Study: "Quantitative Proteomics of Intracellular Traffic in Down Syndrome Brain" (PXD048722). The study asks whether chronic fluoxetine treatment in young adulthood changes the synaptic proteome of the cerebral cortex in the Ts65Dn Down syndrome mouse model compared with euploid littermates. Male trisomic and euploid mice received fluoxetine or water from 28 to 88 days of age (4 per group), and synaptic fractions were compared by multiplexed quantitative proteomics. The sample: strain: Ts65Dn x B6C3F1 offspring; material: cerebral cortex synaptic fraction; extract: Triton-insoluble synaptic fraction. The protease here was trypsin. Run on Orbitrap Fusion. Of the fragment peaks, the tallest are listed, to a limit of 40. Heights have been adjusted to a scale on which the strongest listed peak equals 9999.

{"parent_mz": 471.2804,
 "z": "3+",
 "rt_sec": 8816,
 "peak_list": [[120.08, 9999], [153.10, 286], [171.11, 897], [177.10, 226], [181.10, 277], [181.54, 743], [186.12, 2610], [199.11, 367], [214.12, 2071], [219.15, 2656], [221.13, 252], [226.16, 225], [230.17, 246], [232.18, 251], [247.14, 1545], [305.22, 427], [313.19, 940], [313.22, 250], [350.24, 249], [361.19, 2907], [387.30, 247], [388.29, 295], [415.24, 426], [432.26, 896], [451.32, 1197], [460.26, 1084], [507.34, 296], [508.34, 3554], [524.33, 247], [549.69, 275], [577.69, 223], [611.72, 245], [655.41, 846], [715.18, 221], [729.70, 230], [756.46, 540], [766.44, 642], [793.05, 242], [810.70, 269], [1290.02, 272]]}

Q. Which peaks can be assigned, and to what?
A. 120.08: imm(F), 171.11: int. PT-CO, 181.10: int. PT-H2O, 186.12: int. VN-CO, 199.11: int. PT, 214.12: int. VN, 219.15: a2, 226.16: y1 2+, 247.14: b2, 305.22: cleaved tag, 313.19: int. VNV, 361.19: b3, 432.26: a4, 451.32: y1, 460.26: b4, 508.34: y2, 655.41: y3, 756.46: y4

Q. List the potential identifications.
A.
1) FVNVVPTFGK[+304.2071]	99%

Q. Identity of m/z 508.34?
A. The ion y2 gives the peak at m/z 508.34; it corresponds to the last 2 residues (GK), charge 1+.